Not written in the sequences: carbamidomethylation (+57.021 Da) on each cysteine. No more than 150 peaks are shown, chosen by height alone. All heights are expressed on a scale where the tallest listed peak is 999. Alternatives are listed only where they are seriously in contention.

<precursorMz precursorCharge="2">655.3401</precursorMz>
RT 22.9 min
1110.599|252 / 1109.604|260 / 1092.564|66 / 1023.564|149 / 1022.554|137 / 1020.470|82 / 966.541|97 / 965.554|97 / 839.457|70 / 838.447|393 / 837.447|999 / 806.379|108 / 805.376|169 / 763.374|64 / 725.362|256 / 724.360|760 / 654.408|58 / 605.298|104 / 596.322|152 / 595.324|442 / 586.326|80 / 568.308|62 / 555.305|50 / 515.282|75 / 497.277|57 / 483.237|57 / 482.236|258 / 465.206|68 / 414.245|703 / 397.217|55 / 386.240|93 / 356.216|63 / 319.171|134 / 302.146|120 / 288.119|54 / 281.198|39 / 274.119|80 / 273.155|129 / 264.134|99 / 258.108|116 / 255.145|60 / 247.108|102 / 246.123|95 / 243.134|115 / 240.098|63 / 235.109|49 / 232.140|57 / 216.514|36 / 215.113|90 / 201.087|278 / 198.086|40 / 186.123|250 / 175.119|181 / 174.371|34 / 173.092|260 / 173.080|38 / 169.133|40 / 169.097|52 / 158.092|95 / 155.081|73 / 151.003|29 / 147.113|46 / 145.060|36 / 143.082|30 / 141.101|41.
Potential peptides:
1) AESGKLELYSGR, 99%
PTMs: none
Precursor mass error: -1.3 ppm
Intensity explained: 71%
Bond coverage: 10 of 11
Source protein: Mitochondrial phosphate carrier protein 3, mitochondrial (MMYC01_202318, A0A175WEE4)
Precursor neutral mass: 1308.666 Da
Order taken from the database: A1-E2
Peak annotations:
mz,ion
175.119,y(1)
232.140,y(2)
319.171,y(3)
482.236,y(4)
595.324,y(5)
724.360,y(6)
837.447,y(7)
965.554,y(8)
1022.554,y(9)
1109.604,y(10)
555.305,y(10) 2+
201.087,b(2)
288.119,b(3)
586.326,b(6)
158.092,y(1)-NH3
215.113,y(2)-NH3
302.146,y(3)-NH3
465.206,y(4)-NH3
1092.564,y(10)-NH3
568.308,b(6)-H2O
173.092,a(2)
145.060,internal SG
186.123,internal GK
243.134,internal LE
255.145,internal SGK-H2O
273.155,internal SGK
356.216,internal LEL
386.240,internal SGKL
483.237,y(4) isotope
596.322,y(5) isotope
725.362,y(6) isotope
838.447,y(7) isotope
839.457,y(7) 2nd isotope
1023.564,y(9) isotope
1110.599,y(10) isotope

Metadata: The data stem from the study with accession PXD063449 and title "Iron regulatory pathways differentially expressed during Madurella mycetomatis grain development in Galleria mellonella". Taxon: Madurella mycetomatis. Digestion of the proteins employed trypsin. Acquired on Q Exactive with HCD.